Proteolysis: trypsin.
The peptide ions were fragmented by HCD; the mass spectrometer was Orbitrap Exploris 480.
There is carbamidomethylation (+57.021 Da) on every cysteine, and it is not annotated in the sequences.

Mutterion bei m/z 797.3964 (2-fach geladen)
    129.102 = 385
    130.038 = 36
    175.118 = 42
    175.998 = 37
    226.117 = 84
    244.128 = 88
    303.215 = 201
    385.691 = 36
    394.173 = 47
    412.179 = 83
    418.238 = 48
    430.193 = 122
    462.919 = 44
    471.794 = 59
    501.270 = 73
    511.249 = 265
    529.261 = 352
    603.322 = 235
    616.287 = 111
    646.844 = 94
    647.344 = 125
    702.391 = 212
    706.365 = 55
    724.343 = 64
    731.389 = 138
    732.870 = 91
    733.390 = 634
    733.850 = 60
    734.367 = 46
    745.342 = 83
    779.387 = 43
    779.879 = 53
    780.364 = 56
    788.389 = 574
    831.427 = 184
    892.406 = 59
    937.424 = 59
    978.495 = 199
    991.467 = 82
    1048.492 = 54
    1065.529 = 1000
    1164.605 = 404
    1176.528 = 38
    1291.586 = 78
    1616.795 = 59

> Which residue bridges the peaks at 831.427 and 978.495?
For a gap of 147.068, the match is phenylalanine (F), with residue mass 147.068.

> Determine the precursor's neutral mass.
Neutral mass = 2 × (m/z − 1.00728) = 1592.778 Da.

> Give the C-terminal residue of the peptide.
Lysine, written K.

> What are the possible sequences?
EGDKVSFEVGQDRK
Match confidence: 99%

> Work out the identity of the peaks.
1065.53 = y9, 788.39 = prec-H2O^2, 1164.61 = y10, 129.10 = y1-H2O, 529.26 = b5, 511.25 = b5-H2O, 603.32 = y5, 702.39 = y6, 303.22 = y2, 978.50 = y8, 831.43 = y7, 647.34 = y11^2+i, 430.19 = b4, 616.29 = b6, 646.84 = y11^2, 732.87 = y13^2, 244.13 = internal-DK, 412.18 = b4-H2O, 745.34 = b7-H2O, 991.47 = b9, 1291.59 = b12, 724.34 = b13^2, 892.41 = b8, 1048.49 = b10, 418.24 = y3